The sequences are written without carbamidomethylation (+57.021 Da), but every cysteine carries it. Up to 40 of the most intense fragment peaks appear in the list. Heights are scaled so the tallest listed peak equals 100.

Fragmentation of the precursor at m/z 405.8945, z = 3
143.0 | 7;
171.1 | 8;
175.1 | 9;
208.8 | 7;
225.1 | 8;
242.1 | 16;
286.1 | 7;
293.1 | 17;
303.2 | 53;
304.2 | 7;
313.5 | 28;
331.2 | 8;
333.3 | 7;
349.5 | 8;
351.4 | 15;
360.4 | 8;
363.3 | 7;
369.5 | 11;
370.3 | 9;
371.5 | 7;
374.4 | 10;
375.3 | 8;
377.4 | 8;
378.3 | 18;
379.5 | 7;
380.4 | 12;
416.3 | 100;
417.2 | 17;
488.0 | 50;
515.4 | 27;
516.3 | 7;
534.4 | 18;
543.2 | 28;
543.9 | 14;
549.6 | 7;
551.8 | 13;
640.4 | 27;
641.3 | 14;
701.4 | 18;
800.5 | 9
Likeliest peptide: LQKESDVLQR - 99%
PTMs: none
Formula: C51H90N16O18
Monoisotopic mass: 1214.6619 Da
Matched intensity: 54%
Assigned peaks:
175.1: y1+
303.2: y2+
416.3: y3+
208.8: y3++
515.4: y4+
488.0: y8++
551.8: y9++
242.1: b2+
701.4: b6+
351.4: b6++
800.5: b7+
286.1: y2-NH3+
225.1: b2-NH3+
417.2: y3+ isotope
516.3: y4+ isotope

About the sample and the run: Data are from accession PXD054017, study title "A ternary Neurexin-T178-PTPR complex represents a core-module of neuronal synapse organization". Species in the dataset: Mus musculus and Rattus norvegicus. The sample: material: brain membrane fraction; treatment: affinity purification with anti-NRX1-3; method: Orbitrap Elite, CID top10. Protease used: trypsin. Fragments were measured at unit resolution, so match them within 0.5 m/z.